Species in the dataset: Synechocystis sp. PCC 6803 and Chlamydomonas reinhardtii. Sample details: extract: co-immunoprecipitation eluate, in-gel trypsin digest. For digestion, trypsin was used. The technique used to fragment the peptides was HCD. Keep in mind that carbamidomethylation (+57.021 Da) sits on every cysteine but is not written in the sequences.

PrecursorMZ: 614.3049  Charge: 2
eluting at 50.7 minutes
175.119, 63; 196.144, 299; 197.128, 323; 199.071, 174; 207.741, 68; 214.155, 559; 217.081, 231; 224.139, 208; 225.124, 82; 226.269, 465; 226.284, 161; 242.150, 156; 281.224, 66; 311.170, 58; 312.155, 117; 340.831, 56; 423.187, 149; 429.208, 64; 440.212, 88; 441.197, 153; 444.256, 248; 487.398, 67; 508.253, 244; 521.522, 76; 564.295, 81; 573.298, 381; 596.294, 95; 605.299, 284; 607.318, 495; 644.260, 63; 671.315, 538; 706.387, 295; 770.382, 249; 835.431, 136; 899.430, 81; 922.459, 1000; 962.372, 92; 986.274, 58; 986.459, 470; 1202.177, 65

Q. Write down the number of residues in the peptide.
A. Residue count: 10.

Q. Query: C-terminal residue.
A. The residue is arginine (R).

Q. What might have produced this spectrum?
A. QLSEVYSVM[Oxidation]R (99%)

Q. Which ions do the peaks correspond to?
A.
y1: 175.119
a2: 214.155
b2-H2O: 224.139
b2-NH3: 225.124
b2: 242.150
b3-H2O: 311.170
b3-NH3: 312.155
b4-H2O: 440.212
b4-NH3: 441.197
y4-CH4SO: 444.256
y4: 508.253
p-H2O^2+: 605.299
y5-CH4SO: 607.318
y5: 671.315
y6-CH4SO: 706.387
y6: 770.382
y7-CH4SO: 835.431
y7: 899.430
y8-CH4SO: 922.459
y8: 986.459

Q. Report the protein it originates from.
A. Eukaryotic translation initiation factor 3 subunit A (CHLRE_13g564250v5, A0A2K3CZ51, Chlamydomonas reinhardtii), residues 468 to 477.

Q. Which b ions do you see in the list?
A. b2.

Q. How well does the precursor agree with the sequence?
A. Calculated m/z: 614.3055; error: -1.0 ppm.